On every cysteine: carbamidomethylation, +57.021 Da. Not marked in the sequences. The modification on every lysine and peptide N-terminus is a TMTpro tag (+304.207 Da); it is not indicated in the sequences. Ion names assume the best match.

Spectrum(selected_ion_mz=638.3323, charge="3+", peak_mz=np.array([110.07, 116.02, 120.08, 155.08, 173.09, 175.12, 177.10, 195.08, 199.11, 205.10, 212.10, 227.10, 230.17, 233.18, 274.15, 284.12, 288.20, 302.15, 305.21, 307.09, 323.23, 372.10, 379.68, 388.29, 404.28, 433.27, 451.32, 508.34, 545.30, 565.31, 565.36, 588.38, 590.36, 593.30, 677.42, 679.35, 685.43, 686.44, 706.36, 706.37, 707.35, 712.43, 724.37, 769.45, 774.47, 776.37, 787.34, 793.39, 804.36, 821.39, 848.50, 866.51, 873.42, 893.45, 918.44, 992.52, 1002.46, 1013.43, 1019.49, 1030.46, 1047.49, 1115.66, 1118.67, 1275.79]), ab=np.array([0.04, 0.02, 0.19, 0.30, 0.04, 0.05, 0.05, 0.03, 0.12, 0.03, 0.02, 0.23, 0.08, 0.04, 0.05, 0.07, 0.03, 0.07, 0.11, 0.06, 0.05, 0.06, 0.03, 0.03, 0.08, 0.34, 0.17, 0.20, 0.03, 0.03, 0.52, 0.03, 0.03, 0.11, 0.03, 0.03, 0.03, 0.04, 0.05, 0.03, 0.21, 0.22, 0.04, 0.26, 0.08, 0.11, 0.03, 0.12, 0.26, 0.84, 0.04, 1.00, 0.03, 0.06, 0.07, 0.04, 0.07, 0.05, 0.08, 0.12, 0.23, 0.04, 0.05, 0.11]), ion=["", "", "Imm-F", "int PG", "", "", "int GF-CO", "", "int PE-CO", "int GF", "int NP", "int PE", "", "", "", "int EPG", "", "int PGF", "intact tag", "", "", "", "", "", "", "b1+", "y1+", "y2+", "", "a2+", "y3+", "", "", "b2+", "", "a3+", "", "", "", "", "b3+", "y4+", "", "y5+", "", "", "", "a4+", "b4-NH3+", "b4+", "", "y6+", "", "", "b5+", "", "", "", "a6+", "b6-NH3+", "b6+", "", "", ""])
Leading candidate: QCNNPEPGFGGK (prob. 0.99)
Modifications: only the fixed ones
Monoisotopic mass: 1911.9758 Da
Backbone bonds with an ion: 11 of 11
Protein: Complement component C9 (C9, A0A9F2R919)
Protein positions: 538-549
Protein's organism: Python bivittatus
Observed mass: 1911.975 Da
Order not shown by the fragments: none

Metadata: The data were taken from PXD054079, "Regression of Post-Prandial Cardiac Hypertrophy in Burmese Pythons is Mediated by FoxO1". The sample analysed here came from Python bivittatus. Experimental condition: material: heart ventricle tissue; mixed: pooled feeding timepoints (TMT multiplex). The peptides come from proteins digested with trypsin. The experiment used Q Exactive HF-X as its mass spectrometer. Processing: isotope clusters collapsed and converted to charge 1; other peaks left as measured.